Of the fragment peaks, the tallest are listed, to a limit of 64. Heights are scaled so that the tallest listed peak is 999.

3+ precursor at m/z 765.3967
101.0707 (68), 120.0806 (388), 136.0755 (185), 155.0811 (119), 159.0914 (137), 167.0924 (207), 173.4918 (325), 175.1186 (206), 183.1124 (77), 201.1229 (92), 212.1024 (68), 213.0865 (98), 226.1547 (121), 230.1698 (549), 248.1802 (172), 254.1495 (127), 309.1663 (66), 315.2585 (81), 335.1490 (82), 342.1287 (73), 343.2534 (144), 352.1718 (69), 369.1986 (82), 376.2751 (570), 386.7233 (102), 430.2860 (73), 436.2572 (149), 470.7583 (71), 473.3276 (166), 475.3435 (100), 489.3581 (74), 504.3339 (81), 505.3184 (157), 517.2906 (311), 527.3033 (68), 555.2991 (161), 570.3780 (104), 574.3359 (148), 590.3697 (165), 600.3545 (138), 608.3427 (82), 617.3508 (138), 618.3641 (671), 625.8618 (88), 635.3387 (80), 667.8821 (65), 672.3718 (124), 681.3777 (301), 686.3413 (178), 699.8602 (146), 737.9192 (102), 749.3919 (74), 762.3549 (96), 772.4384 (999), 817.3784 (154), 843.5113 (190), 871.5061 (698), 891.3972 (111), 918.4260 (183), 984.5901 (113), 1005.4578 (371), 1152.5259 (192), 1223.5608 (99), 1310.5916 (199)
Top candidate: [+229.1629]-LSSTPGVISAFSTMMSVH[+57.0215]R
Reliability: 0.90
Alternatives: none
Error: -3.4 ppm; Intensity explained: 56%; Cleavages seen: 15 of 18; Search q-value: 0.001; Neutral mass: 2293.168 Da; Stretches of unproven order: S3-T4, P5-G6, S16-V17
Explained peaks: immonium F = 120.0806, internal PG = 155.0811, y1 = 175.1186, internal IS-H2O = 183.1124, internal IS = 201.1229, tag ion = 230.1698, internal PGV = 254.1495, a1 = 315.2585, b1 = 343.2534, y2-NH3 = 352.1718, y2 = 369.1986, b2 = 430.2860, y4 = 555.2991, a4 = 590.3697, b4-H2O = 600.3545, b4 = 618.3641, y5 = 686.3413, b6 = 772.4384, y6 = 817.3784, a7 = 843.5113, b7 = 871.5061, y7 = 918.4260, b8 = 984.5901, y8 = 1005.4578, y9 = 1152.5259, y10 = 1223.5608, y11 = 1310.5916

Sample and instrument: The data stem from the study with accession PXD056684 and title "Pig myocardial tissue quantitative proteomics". Origin (species): Sus scrofa domesticus. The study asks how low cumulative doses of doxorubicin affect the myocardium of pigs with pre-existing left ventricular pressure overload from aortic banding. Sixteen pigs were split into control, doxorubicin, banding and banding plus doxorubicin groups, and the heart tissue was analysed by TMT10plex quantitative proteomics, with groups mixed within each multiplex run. Recorded for this sample: strain: Large White; material: myocardial tissue. Proteolytic enzyme: trypsin. The fragmentation method was HCD, and the measurements were made on Orbitrap Fusion.